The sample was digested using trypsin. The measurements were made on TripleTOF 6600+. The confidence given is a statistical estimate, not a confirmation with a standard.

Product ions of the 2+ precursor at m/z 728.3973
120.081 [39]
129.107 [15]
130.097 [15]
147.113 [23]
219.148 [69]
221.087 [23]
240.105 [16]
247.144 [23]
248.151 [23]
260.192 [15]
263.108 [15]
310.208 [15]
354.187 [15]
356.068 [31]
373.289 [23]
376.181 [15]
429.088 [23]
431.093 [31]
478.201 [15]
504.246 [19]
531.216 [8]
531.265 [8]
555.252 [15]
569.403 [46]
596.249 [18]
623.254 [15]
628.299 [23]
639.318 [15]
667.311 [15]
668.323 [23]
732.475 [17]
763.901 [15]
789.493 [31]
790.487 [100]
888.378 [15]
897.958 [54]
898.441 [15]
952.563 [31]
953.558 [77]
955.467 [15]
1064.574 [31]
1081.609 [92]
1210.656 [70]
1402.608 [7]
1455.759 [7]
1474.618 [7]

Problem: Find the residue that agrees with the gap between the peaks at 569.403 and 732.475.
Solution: gap=163.072; residue=tyrosine (Y); residue mass=163.063

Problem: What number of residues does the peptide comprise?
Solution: Peptide length = 12 residues.

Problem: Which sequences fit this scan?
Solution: FVEQYGYPVIIK
P(correct): 0.99

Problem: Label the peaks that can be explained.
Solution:
120.081: imm. F
147.113: y1
219.148: a2
247.144: b2
260.192: y2
376.181: b3
504.246: b4
569.403: y5
639.318: a5
667.311: b5
732.475: y6
789.493: y7
952.563: y8